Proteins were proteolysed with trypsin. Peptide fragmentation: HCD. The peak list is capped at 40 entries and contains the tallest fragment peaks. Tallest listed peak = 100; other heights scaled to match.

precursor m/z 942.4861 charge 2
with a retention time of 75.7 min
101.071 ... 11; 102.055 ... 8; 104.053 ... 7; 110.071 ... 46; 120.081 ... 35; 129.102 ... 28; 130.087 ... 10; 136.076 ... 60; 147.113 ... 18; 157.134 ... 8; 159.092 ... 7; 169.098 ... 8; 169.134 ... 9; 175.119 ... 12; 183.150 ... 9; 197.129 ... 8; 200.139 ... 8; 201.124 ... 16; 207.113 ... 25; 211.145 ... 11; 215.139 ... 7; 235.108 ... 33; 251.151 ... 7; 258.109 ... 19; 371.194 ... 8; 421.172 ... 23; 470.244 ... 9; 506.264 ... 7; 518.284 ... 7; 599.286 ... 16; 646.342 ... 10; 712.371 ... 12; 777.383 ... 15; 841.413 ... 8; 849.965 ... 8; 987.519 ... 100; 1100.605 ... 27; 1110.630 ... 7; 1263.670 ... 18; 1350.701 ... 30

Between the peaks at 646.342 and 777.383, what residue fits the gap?
The difference is 131.041, which corresponds to methionine (M), residue mass 131.040.

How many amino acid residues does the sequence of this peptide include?
16 residues.

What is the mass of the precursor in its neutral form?
Neutral mass = 2 × (m/z − 1.00728) = 1882.958 Da.

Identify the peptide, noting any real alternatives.
YAADLSYLPLMQELEK
Conf.: fairly high

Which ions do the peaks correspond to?
ion	m/z
y1	147.113
y4	518.284
y5	646.342
y6	777.383
y8	987.519
y9	1100.605
y10	1263.670
y11	1350.701
b2	235.108
b4	421.172
y1-H2O	129.102
y1-NH3	130.087
a2	207.113
int(LP-CO)	183.150
int(LS)	201.124
int(LP)	211.145
int(QE)	258.109
int(QEL)	371.194
int(PLMQ)	470.244
int(PLMQE)	599.286
int(PLMQEL)	712.371
imm. Q	101.071
imm. E	102.055
imm. M	104.053
imm. Y	136.076

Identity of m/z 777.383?
m/z 777.383 is identified as y6, representing the last 6 residues (MQELEK), charge 1+.